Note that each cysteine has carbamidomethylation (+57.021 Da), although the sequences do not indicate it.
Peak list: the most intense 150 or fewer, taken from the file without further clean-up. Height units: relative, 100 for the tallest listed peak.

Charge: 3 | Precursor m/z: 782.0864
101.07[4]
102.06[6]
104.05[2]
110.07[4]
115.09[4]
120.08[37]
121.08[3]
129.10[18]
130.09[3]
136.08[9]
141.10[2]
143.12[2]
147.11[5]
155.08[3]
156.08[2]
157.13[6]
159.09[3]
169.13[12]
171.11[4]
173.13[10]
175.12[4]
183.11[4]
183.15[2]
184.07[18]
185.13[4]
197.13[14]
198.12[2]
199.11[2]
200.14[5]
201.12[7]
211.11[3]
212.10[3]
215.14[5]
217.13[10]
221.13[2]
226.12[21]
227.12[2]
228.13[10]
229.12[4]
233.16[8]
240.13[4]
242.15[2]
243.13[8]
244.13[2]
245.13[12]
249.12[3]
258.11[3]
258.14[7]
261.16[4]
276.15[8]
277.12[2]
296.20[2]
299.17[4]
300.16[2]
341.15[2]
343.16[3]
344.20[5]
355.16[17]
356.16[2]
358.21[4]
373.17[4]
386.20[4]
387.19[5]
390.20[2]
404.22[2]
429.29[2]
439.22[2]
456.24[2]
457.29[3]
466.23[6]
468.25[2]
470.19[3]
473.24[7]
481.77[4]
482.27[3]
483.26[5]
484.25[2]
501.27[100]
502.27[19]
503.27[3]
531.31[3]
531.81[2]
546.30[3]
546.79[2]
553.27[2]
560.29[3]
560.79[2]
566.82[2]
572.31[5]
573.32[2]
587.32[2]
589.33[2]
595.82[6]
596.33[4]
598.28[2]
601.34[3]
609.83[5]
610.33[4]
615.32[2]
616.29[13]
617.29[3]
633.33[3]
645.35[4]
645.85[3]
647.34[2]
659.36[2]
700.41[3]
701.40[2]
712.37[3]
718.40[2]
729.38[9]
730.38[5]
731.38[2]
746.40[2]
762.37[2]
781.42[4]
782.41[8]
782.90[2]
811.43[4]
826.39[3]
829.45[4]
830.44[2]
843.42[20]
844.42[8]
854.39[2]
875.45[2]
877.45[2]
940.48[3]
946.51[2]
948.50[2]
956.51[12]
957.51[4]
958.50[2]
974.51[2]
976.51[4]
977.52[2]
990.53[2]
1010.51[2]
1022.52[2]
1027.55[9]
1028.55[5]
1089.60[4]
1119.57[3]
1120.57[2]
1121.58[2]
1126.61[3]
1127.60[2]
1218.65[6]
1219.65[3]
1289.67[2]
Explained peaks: imm Q at 101.07, imm E at 102.06, imm F at 120.08, imm F M+1 at 121.08, y1-H2O at 129.10, y1-NH3 at 130.09, int VA-CO at 143.12, y1 at 147.11, int AL-CO at 157.13, a2 at 169.13, int VA at 171.11, int AL at 185.13, b2 at 197.13, int PQ-CO at 198.12, int LN-CO at 200.14, int LD-CO at 201.12, int LE-CO at 215.14, int PF-CO at 217.13, int PQ at 226.12, int PQ M+1 at 227.12, int LN at 228.13, int LD at 229.12, int FL-CO at 233.16, int LE at 243.13, int DK at 244.13, int PF at 245.13, int EF-CO at 249.12, int QE at 258.11, y2-H2O at 258.14, int FL at 261.16, y2 at 276.15, int EF at 277.12, int ALN at 299.17, int EVA at 300.16, int DPQ at 341.15, int NID at 343.16, b3 at 344.20, int PQE at 355.16, int PQE M+1 at 356.16, int PFL at 358.21, int DKE at 373.17, y3-H2O at 386.20, y3-NH3 at 387.19, int EFL at 390.20, y3 at 404.22, int LNID at 456.24, int DPQE at 470.19, int PFLD at 473.24, y4-H2O at 483.26, y4 at 501.27, y4 M+1 at 502.27, b5 at 572.31, b5 M+1 at 573.32, y5-H2O at 598.28, int PFLDK at 601.34, b10++ at 609.83, b10++ M+1 at 610.33, y5 at 616.29, y5 M+1 at 617.29, b11++ at 659.36, y6 at 729.38, int PFLDKE at 730.38, int PFLDKE M+1 at 731.38, b7-H2O at 811.43, y7-NH3 at 826.39, b7 at 829.45, y7 at 843.42, y7 M+1 at 844.42, y8 at 956.51, y8 M+1 at 957.51, b8 at 976.51, b8 M+1 at 977.52, y9-NH3 at 1010.51, y9 at 1027.55, y9 M+1 at 1028.55, b9 at 1089.60, y10 at 1126.61, b10 at 1218.65, b10 M+1 at 1219.65
Suggested sequence: VPFLDKEFLEVALNIDPQEK
Assignment confidence: high
PTMs: none
Formula: C109H170N24O33
Theoretical neutral mass: 2343.2362 Da
Precursor mass error: +0.5 ppm
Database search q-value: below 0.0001
From protein: asparagine synthase (glutamine-hydrolyzing) (NCU04303, Q1K728)
Position in protein: 432-451
Measured neutral mass: 2343.237 Da

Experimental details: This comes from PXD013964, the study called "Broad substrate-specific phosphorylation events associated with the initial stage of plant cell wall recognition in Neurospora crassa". The sample derives from Neurospora crassa. Sample details: strain: FGSC 2489; genotype: wild type; medium: Vogel's salts, pre-grown on 2% sucrose; treatment: D-galacturonic acid + L-rhamnose; dose: 1 mM each; time: 2 minute. The digestion used trypsin. Mass spectrometer: Q Exactive.